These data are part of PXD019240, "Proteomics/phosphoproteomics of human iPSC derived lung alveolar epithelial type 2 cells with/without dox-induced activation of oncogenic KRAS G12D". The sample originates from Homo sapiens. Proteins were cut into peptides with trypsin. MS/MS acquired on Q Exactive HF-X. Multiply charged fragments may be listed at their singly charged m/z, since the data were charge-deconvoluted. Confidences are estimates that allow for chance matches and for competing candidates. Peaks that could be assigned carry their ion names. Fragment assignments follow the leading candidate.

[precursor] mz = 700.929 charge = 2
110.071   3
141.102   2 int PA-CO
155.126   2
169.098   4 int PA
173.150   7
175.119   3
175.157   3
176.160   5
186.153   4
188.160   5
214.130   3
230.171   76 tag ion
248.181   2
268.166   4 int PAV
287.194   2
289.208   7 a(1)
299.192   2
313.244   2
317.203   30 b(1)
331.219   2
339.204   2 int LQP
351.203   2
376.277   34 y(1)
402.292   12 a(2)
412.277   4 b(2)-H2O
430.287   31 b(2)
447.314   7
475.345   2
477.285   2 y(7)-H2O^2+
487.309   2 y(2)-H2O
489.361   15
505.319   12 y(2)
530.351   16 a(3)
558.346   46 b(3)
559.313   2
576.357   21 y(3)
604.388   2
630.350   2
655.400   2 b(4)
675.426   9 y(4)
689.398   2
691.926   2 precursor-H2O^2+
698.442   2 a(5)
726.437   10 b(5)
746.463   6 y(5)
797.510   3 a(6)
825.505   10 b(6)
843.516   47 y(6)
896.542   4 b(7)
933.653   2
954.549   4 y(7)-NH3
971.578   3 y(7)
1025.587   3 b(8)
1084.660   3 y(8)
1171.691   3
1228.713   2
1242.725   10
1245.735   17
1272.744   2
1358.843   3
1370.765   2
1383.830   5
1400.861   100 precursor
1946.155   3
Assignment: (tmt)-SLQPAVAEK(tmt) (confident, 99%)
Modified residues: a TMT 6/10/11-plex tag on the N-terminus and a TMT 6/10/11-plex tag on K9
Monoisotopic mass: 1399.8441 Da
Backbone bonds with an ion: 8 of 8
From protein: Nuclear pore complex protein Nup214 (NUP214, P35658)
Organism: Homo sapiens